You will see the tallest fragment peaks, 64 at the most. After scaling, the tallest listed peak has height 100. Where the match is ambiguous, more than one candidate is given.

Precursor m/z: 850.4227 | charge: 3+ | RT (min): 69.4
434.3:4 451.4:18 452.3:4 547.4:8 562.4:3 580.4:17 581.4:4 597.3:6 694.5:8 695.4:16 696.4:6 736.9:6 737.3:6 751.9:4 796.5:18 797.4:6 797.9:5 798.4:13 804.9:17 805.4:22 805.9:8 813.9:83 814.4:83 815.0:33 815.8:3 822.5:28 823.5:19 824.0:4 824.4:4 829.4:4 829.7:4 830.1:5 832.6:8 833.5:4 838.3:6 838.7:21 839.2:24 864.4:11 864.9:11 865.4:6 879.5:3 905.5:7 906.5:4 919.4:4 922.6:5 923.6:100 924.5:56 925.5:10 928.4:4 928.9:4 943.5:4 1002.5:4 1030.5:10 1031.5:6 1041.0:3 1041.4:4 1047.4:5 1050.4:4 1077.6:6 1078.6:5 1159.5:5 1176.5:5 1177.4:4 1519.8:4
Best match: [+304.2071]-ELFQTPGPSEESM[+15.9949]TDEK[+304.2071] - confident
Mods: a TMTpro tag on the N-terminus, oxidation on M13 and a TMTpro tag on K17; Chemical formula: C97[13C]14H175N21[15N]4O40S; Mass error: -1.5 ppm; Backbone bonds with an ion: 12 of 16; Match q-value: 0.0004; From protein: Proliferation marker protein Ki-67 (MKI67, P46013); Measured neutral mass: 2548.246 Da; Order taken from the database: E1-L2, P6-G7, P8-E10
Explained peaks: 451.4 y1; 452.3 y1 isotope; 547.4 b2; 562.4 y2-H2O; 580.4 y2; 581.4 y2 isotope; 694.5 b3; 695.4 y3; 696.4 y3 isotope; 736.9 y10++; 796.5 y4; 797.4 y4 isotope; 804.9 y12-H2O++; 813.9 y12++; 822.5 b4; 823.5 b4 isotope; 864.4 y13++; 905.5 b5-H2O; 923.6 b5; 924.5 b5 isotope; 943.5 y5; 1030.5 y6; 1031.5 y6 isotope; 1077.6 b7; 1078.6 b7 isotope; 1159.5 y7; 1519.8 b11

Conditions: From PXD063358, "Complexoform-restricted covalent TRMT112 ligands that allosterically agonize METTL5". The sample was prepared from Homo sapiens. Digest: trypsin. Fragmentation | CID. Fragment masses are of low resolution, good to about 0.5 m/z.